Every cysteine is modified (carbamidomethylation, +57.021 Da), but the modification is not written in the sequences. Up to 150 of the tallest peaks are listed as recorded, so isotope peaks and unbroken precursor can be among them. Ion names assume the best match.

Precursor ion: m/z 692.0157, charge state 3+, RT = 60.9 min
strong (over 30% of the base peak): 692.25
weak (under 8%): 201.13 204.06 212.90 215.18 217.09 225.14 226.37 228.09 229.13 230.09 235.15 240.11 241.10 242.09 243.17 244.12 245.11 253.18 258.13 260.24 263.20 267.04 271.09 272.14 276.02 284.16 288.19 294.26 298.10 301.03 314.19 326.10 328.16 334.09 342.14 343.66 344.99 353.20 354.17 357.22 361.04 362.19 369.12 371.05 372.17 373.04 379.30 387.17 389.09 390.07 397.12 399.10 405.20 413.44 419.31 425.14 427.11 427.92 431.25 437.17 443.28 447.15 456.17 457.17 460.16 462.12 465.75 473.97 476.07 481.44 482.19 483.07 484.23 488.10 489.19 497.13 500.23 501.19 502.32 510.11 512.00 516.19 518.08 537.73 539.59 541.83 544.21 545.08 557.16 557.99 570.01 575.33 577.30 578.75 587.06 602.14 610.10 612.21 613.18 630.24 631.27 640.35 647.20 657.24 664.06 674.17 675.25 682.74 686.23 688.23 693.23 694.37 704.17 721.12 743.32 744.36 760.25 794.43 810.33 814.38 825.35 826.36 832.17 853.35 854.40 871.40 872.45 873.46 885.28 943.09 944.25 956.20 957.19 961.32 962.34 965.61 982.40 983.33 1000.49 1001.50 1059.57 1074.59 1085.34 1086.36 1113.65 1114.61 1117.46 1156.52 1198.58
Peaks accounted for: y2-NH3 271.09; b2 276.02; y2 288.19; a3 361.04; b3-H2O 371.05; y3 387.17; b3 389.09; b3 isotope 390.07; a4 460.16; y4-NH3 484.23; b4 488.10; b4 isotope 489.19; y4 501.19; y4 isotope 502.32; b9^2 537.73; b10^2 602.14; y5 630.24; y5 isotope 631.27; b6 704.17; y6 743.32; y6 isotope 744.36; b7 832.17; y7-NH3 854.40; y7 871.40; y7 isotope 872.45; b8 961.32; b8 isotope 962.34; y8 1000.49; y8 isotope 1001.50
Top candidate: CDLVSEQELEQLENVLR (probable)
Modified residues: only the fixed ones; Chemical formula: C86H144N24O33S; Calculated mass: 2073.0048 Da; Explained intensity: 20%; Bond coverage: 13 of 16; Measured neutral mass: 2073.025 Da; Order not shown by the fragments: C1-D2, S5-E6, L16-R17

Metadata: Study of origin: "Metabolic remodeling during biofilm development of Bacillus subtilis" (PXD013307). Organism: Bacillus subtilis subsp. subtilis NCIB 3610 = ATCC 6051 = DSM 10. Proteins were cut into peptides with trypsin. Fragmentation | HCD. Expect fragment mass errors of up to 0.5 m/z.